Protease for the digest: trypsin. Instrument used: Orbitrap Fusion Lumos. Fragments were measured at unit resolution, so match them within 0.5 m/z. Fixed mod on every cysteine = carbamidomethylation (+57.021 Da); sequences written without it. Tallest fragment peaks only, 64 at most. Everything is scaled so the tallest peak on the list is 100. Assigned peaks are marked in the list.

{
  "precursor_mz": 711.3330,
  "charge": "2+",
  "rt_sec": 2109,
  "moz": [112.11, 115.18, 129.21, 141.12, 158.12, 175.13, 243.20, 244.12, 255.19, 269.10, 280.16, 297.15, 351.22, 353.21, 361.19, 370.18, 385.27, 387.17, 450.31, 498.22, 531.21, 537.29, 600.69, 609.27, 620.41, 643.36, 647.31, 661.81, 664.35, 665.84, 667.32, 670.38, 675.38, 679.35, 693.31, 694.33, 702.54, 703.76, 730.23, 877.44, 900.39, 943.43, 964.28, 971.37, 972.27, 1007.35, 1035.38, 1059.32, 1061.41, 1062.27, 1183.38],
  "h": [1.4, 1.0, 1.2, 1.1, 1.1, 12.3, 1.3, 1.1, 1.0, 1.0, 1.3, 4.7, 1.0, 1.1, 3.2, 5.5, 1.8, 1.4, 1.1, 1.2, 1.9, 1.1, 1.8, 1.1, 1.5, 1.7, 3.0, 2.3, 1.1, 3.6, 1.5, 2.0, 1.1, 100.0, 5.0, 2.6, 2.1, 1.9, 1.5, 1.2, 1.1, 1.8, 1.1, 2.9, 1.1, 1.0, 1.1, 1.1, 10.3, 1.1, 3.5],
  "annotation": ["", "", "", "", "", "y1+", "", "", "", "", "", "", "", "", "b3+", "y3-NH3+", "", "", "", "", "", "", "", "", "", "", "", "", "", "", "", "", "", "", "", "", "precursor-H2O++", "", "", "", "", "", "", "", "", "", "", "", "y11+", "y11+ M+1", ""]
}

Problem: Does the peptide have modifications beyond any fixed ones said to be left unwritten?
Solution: Yes. On the peptide: oxidation on M2.

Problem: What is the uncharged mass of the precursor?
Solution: 1420.651 Da, from (m/z − 1.00728) × 2.

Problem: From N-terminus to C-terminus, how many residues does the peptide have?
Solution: 14 residues long.

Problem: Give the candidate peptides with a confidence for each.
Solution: GM[Oxidation]RPSFSGGAAPDR, probability 99%